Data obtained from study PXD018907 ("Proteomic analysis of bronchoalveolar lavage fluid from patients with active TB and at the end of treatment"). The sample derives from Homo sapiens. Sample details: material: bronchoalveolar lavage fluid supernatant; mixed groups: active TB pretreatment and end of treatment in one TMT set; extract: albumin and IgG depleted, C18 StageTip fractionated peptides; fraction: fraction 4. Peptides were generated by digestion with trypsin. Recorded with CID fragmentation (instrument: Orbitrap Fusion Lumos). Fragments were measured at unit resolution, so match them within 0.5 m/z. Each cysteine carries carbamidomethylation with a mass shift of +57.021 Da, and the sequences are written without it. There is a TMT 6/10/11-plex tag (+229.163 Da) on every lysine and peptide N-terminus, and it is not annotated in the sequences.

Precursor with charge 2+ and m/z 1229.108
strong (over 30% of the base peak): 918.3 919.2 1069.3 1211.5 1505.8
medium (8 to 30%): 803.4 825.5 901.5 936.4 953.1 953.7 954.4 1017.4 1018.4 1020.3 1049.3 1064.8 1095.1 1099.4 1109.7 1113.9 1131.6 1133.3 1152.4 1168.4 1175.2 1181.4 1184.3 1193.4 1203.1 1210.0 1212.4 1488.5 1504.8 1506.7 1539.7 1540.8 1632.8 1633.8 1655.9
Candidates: {"NLCWDVLCVDQPLVEDPR": "high"}
Modifications: only the fixed ones | Protein: Lysosomal alpha-mannosidase (MAN2B1, O00754) | Residues: 266-283
Explained peaks:
803.4 b4
825.5 y7
901.5 b5-NH3
918.3 b5
936.4 y8-NH3
953.7 y8
1017.4 b6
1018.4 b6 iso1
1504.8 b10
1539.7 y13
1540.8 y13 iso1
1632.8 b11